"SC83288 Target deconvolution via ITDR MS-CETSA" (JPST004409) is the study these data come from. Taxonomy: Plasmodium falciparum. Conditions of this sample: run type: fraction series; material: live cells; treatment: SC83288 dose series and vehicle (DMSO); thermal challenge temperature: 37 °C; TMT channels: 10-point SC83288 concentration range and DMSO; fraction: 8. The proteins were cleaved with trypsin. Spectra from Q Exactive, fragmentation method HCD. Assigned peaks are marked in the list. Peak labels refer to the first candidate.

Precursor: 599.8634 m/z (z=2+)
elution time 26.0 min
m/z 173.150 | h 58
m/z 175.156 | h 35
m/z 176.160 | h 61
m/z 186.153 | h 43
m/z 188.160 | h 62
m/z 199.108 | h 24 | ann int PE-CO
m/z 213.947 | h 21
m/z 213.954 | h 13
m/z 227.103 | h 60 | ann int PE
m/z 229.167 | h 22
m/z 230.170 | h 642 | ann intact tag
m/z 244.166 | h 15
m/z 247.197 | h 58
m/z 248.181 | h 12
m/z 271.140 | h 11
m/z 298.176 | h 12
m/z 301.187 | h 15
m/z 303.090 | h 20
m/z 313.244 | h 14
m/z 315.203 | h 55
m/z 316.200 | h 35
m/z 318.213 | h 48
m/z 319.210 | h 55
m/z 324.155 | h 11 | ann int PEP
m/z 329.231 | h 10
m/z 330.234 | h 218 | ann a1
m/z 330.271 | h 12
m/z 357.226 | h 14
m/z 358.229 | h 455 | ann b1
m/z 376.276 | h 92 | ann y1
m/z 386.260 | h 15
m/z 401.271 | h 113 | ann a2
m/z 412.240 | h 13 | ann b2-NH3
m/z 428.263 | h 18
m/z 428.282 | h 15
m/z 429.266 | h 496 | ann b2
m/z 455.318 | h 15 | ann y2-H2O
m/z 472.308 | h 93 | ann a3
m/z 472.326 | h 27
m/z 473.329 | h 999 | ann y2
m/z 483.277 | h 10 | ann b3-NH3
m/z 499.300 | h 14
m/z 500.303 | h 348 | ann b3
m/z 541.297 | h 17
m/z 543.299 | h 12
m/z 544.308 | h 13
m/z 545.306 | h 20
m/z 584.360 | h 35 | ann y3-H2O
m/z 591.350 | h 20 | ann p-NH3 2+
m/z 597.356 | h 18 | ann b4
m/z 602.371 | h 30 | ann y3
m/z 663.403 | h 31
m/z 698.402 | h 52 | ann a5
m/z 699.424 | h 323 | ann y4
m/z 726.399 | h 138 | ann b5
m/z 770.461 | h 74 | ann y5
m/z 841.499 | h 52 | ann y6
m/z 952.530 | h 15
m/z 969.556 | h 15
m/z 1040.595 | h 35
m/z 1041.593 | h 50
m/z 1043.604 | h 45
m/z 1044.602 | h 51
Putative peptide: (+229.16)-QAAPEPK(+229.16) 99%
Mods: a TMT 6/10/11-plex tag on the N-terminus and a TMT 6/10/11-plex tag on K7 | Formula: C48[13C]8H93N11[15N]2O15 | Theoretical neutral mass: 1197.7123 Da | Bond coverage: 6 of 6 | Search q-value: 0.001 | Taxon: Plasmodium falciparum | Precursor neutral mass: 1197.712 Da | Residues whose order the peaks leave open: none